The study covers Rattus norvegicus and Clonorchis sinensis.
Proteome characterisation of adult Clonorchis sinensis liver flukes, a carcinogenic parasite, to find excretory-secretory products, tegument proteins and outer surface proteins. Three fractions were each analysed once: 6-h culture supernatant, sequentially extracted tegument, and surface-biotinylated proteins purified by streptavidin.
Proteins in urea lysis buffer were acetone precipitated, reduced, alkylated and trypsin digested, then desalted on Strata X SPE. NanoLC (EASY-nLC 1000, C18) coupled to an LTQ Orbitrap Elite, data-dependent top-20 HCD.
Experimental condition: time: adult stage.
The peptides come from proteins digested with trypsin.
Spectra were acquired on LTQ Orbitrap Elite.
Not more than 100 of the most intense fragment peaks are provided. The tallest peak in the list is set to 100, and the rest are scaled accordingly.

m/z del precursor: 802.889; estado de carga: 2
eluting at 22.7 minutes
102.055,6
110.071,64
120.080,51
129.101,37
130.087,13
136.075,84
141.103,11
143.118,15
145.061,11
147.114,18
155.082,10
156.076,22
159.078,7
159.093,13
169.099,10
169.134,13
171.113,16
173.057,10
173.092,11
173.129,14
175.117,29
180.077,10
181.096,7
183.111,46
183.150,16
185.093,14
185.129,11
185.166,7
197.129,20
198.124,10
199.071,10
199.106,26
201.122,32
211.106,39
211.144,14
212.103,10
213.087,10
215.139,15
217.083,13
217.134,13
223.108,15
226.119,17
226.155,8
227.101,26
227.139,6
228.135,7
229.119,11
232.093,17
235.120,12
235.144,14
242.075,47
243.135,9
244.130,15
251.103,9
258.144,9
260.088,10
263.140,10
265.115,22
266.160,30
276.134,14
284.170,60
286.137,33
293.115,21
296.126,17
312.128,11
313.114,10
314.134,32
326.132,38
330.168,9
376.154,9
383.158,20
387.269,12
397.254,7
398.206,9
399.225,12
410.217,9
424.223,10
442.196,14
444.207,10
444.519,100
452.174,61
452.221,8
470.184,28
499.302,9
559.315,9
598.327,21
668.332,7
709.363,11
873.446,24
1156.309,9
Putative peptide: (-17.03)-QVDGSYVFQGGSIHK (confidence 0.99)
Molecular formula: C72H105N19O23
Explained intensity: 42%
Bond coverage: 9 of 14
Annotated peaks: 110.071: imm(H) | 120.080: imm(F) | 129.101: y1-H2O | 130.087: y1-NH3 | 136.075: imm(Y) | 147.114: y1 | 183.111: a2 | 211.106: b2 | 242.075: int DGS-H2O | 258.144: int GSI | 260.088: int DGS | 266.160: y2-H2O | 284.170: y2 | 326.132: b3 | 383.158: b4 | 397.254: y3 | 452.174: b5-H2O | 470.184: b5 | 598.327: y6 | 709.363: y7-NH3 | 873.446: y8